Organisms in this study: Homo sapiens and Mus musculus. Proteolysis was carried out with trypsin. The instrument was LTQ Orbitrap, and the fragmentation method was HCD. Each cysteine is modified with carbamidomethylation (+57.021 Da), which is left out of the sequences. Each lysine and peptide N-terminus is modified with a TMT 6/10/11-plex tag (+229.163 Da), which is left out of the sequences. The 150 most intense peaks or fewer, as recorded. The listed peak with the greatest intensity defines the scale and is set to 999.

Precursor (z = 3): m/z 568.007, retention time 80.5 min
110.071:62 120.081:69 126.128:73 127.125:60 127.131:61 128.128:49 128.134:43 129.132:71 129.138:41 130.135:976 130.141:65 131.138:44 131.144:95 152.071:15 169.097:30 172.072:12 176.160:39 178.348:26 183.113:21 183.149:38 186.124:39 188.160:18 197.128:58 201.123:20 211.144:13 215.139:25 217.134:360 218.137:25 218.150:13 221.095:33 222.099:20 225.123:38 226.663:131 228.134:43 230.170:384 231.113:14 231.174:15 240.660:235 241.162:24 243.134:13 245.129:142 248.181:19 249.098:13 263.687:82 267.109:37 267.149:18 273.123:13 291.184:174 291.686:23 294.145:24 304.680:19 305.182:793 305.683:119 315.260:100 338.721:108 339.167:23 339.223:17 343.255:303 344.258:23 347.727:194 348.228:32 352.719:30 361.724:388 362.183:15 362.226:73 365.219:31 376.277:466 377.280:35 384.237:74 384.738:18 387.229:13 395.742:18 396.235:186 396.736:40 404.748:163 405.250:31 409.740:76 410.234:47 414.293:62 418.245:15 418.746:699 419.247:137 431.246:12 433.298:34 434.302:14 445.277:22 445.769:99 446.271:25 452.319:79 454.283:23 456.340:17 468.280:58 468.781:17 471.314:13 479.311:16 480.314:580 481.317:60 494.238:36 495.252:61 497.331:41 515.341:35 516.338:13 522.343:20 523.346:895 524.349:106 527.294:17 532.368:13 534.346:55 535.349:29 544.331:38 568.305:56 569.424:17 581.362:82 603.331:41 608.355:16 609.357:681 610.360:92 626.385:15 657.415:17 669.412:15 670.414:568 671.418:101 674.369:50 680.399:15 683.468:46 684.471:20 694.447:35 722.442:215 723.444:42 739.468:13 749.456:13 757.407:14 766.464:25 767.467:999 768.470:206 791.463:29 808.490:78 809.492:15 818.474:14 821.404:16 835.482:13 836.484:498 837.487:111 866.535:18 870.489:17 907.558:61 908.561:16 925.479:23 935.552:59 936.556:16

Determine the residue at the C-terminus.
That is lysine (K).

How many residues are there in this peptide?
The peptide is 10 residues long.

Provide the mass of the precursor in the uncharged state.
1700.999 Da [(m/z − 1.00728) × 3].

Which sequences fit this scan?
1. LHELNVPFFK (confidence 0.99)

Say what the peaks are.
- 110.071: Imm-H
- 120.081: Imm-F
- 126.128: tag reporter
- 127.125: tag reporter
- 127.131: tag reporter
- 128.128: tag reporter
- 128.134: tag reporter
- 129.132: tag reporter
- 129.138: tag reporter
- 130.135: tag reporter
- 130.141: tag reporter
- 131.138: tag reporter
- 131.144: tag reporter
- 197.128: int. VP
- 215.139: int. EL-CO
- 217.134: int. PF-CO
- 218.137: int. PF-CO iso1
- 225.123: int. EL-H2O
- 228.134: int. LN
- 230.170: intact tag
- 231.174: intact tag iso1
- 240.660: b2^2+
- 241.162: b2^2+ iso1
- 243.134: int. EL
- 245.129: int. PF
- 249.098: int. HE-H2O
- 267.109: int. HE
- 305.182: b3^2+
- 305.683: b3^2+ iso1
- 315.260: a1
- 343.255: b1
- 344.258: b1 iso1
- 352.719: b4-H2O^2+
- 361.724: b4^2+
- 362.226: b4^2+ iso1
- 376.277: y1
- 377.280: y1 iso1
- 384.237: y4^2+
- 384.738: y4^2+ iso1
- 409.740: b5-H2O^2+
- 410.234: b5-NH3^2+
- 418.746: b5^2+
- 419.247: b5^2+ iso1
- 452.319: a2
- 468.280: b6^2+
- 468.781: b6^2+ iso1
- 480.314: b2
- 481.317: b2 iso1
- 494.238: int. HELN
- 523.346: y2
- 524.349: y2 iso1
- 581.362: a3
- 609.357: b3
- 610.360: b3 iso1
- 670.414: y3
- 671.418: y3 iso1
- 694.447: a4
- 722.442: b4
- 723.444: b4 iso1
- 749.456: y4-H2O
- 767.467: y4
- 768.470: y4 iso1
- 808.490: a5
- 809.492: a5 iso1
- 818.474: b5-H2O
- 836.484: b5
- 837.487: b5 iso1
- 866.535: y5
- 907.558: a6
- 908.561: a6 iso1
- 935.552: b6
- 936.556: b6 iso1

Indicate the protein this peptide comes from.
N-acetylneuraminate-9-phosphate synthase (NANS, Q9NR45, Homo sapiens), residues 122 to 131 (shared; other genes: 1).

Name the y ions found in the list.
y1, y2, y3, y4 and y5.